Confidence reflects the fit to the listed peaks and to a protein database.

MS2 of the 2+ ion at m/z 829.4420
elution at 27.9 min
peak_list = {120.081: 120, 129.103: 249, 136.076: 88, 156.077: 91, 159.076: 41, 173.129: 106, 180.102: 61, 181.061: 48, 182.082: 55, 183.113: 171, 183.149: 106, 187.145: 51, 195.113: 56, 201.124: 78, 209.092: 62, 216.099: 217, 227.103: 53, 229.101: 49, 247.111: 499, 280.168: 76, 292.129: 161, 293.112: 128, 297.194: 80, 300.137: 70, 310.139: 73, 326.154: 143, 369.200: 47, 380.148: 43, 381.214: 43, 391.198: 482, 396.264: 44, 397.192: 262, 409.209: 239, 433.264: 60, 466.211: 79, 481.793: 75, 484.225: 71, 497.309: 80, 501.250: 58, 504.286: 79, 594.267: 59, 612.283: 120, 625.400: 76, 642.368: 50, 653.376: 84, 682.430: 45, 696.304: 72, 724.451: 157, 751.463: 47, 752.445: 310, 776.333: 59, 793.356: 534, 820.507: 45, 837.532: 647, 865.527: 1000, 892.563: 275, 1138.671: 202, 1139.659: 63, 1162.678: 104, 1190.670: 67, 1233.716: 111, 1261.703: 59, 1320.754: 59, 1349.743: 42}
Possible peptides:
1. RPQSIAVLPPMASQY: very strong, 99%
Formula: C74H120N20O21S; Theoretical neutral mass: 1656.8658 Da; Precursor mass error: +2.2 ppm; Bonds covered: 8 of 14; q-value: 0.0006; Protein: Lipoprotein (NITMOv2_2289, A0A0K2GCM1); Observed mass: 1656.869 Da; Residues the ladder does not order: R1-A6, P10-M11
Marked peaks:
865.527 → b8
837.532 → a8
793.356 → y7
752.445 → b7
397.192 → int PPMA
292.129 → y2-H2O
724.451 → a7
326.154 → int PPM
293.112 → y2-NH3
612.283 → int PPMASQ
1233.716 → a12
1162.678 → a11
136.076 → imm(Y)
653.376 → b6
481.793 → b9++
310.139 → y2
696.304 → y6
484.225 → int PPMAS
300.137 → int PMA
1190.670 → b11
433.264 → b8++
1261.703 → b12
776.333 → y7-NH3
182.082 → y1
380.148 → y3-NH3

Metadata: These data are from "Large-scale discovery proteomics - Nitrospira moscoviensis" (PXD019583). The analysed material came from Nitrospira moscoviensis. Conditions of this sample: strain: M-1; genome: NZ_CP011801.1; material: cells; medium: NOB mineral salts medium with nitrite; setting: membrane bioreactor, steady state; extract: membrane protein fraction (DDM solubilised). The protease used was chymotrypsin. Acquisition instrument: Q Exactive.